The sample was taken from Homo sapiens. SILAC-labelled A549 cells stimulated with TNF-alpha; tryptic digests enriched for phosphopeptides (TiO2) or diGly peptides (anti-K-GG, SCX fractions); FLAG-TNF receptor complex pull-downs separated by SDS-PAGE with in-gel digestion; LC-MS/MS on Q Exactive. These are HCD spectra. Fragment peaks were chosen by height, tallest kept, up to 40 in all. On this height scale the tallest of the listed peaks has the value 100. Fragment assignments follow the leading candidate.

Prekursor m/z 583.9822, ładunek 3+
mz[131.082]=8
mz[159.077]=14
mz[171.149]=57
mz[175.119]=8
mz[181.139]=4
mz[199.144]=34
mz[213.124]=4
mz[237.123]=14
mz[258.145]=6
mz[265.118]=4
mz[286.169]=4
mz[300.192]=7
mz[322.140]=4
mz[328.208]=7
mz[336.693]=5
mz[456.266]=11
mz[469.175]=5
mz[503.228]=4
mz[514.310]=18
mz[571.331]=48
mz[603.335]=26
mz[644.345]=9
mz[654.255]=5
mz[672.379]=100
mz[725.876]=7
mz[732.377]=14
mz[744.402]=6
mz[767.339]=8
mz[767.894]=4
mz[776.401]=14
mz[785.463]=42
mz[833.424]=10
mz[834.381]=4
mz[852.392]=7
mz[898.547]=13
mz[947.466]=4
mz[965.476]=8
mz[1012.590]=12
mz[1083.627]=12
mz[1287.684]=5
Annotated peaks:
131.082,internal TG-CO
159.077,internal TG
171.149,a_2
199.144,b_2
237.123,internal TY-CO
265.118,internal TY
286.169,y_5++
300.192,b_3
322.140,internal TYG
336.693,y_6++
469.175,internal TYGM[Oxidation]
514.310,y_4
571.331,y_5
644.345,y_12++
672.379,y_6
725.876,y_13++
744.402,y_14-CH4SO++
767.894,y_14-NH3++
776.401,y_14++
785.463,y_7
834.381,b_8-H2O
852.392,b_8
898.547,y_8
947.466,b_9-H2O
965.476,b_9
1012.590,y_9
1083.627,y_10
1287.684,y_12
Best candidate: VVTYGM[Oxidation]ANLLTGPKRN [high, 99%]
Molecular formula: C76H128N22O23S; Monoisotopic mass: 1748.9243 Da; Error: +0.2 ppm; Share of listed intensity explained: 81%; Protein match: Synaptic vesicle membrane protein VAT-1 homolog (VAT1, Q99536); Position in protein: 282-297; Protein's organism: Homo sapiens; Precursor neutral mass: 1748.925 Da